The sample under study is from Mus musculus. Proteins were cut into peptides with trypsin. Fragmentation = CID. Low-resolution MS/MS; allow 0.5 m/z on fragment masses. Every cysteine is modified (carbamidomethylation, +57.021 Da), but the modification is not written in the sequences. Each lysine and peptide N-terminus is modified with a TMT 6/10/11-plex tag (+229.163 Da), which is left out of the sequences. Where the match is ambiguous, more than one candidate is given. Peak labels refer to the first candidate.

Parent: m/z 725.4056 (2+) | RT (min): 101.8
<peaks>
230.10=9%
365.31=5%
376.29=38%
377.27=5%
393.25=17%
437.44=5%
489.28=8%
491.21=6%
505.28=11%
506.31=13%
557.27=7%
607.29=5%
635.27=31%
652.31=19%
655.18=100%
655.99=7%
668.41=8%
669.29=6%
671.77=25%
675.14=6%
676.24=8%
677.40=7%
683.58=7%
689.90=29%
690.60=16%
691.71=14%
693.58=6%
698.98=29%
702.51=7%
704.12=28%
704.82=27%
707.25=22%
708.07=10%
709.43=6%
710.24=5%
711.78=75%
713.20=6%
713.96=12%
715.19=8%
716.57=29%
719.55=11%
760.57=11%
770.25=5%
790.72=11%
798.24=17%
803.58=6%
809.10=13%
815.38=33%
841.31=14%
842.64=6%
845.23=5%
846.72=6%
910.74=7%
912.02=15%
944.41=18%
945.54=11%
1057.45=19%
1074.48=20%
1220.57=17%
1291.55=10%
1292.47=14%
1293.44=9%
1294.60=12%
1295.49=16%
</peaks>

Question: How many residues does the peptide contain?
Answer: 7 residues long.

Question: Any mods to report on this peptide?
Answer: None to report.

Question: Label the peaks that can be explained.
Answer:
376.29  y1 +K
505.28  y2 +E
652.31  y3 +F
815.38  y4 +Y
944.41  y5 +E
1057.45  y6 +L
393.25  b1 +Y
506.31  b2 +L
635.27  b3 +E
1074.48  b6 +YFE
365.31  a1
607.29  a3
716.57  precursor-H2O++
377.27  y1 iso1
945.54  y5 iso1

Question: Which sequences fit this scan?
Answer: YLEYFEK
Assignment confidence: 99%

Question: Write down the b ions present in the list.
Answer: b1, b2, b3 and b6.

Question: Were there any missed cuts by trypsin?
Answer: It has none.

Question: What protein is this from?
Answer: Tetratricopeptide repeat domain 13 (Ttc13, A0A1L1SSC7), residues 598 to 604.